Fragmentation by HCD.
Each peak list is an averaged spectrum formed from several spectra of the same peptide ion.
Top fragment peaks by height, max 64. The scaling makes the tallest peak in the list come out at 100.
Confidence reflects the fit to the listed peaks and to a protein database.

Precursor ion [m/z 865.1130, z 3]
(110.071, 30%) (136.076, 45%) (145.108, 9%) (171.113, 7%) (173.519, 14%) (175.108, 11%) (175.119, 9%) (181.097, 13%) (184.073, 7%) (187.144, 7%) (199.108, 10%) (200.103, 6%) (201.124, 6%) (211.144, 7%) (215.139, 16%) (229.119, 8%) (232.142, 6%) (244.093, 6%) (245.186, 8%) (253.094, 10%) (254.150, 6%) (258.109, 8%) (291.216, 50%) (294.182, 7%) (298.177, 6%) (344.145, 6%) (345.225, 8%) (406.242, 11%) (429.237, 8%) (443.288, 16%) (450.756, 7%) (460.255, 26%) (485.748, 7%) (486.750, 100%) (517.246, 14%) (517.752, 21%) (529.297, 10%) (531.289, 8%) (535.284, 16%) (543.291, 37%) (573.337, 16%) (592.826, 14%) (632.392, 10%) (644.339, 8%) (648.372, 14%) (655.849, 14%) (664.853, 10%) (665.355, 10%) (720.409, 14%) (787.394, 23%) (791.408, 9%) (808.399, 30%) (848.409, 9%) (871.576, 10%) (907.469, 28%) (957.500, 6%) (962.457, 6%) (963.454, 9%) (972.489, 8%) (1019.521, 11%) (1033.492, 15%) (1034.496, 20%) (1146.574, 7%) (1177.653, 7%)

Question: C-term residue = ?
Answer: Lysine, K.

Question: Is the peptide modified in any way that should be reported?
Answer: Affirmative: an iTRAQ 4-plex tag on the N-terminus, carbamidomethylation on C16 and an iTRAQ 4-plex tag on K20.

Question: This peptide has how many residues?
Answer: Residue count: 20.

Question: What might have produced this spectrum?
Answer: {"[iTRAQ4plex]-SLDLFHDLVSGMNIVC[Carbamidomethyl]LEDK[iTRAQ4plex]": "99%"}

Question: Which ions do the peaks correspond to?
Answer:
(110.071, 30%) [imm(H)] (136.076, 45%) [?] (145.108, 9%) [intact tag] (171.113, 7%) [?] (173.519, 14%) [?] (175.108, 11%) [?] (175.119, 9%) [?] (181.097, 13%) [?] (184.073, 7%) [?] (187.144, 7%) [?] (199.108, 10%) [?] (200.103, 6%) [?] (201.124, 6%) [int. LD-CO] (211.144, 7%) [?] (215.139, 16%) [?] (229.119, 8%) [int. LD] (232.142, 6%) [b(1)] (244.093, 6%) [?] (245.186, 8%) [?] (253.094, 10%) [int. HD] (254.150, 6%) [?] (258.109, 8%) [?] (291.216, 50%) [y(1)] (294.182, 7%) [?] (298.177, 6%) [?] (344.145, 6%) [?] (345.225, 8%) [b(2)] (406.242, 11%) [y(2)] (429.237, 8%) [b(6)²⁺] (443.288, 16%) [?] (450.756, 7%) [?] (460.255, 26%) [b(3)] (485.748, 7%) [?] (486.750, 100%) [b(7)²⁺] (517.246, 14%) [?] (517.752, 21%) [?] (529.297, 10%) [?] (531.289, 8%) [?] (535.284, 16%) [y(3)] (543.291, 37%) [b(8)²⁺] (573.337, 16%) [b(4)] (592.826, 14%) [b(9)²⁺] (632.392, 10%) [?] (644.339, 8%) [?] (648.372, 14%) [y(4)] (655.849, 14%) [b(11)-H2O²⁺] (664.853, 10%) [b(11)²⁺] (665.355, 10%) [b(11)²⁺ iso1] (720.409, 14%) [b(5)] (787.394, 23%) [b(13)²⁺] (791.408, 9%) [?] (808.399, 30%) [y(5)] (848.409, 9%) [?] (871.576, 10%) [?] (907.469, 28%) [y(6)] (957.500, 6%) [?] (962.457, 6%) [?] (963.454, 9%) [?] (972.489, 8%) [b(7)] (1019.521, 11%) [?] (1033.492, 15%) [?] (1034.496, 20%) [?] (1146.574, 7%) [?] (1177.653, 7%) [?]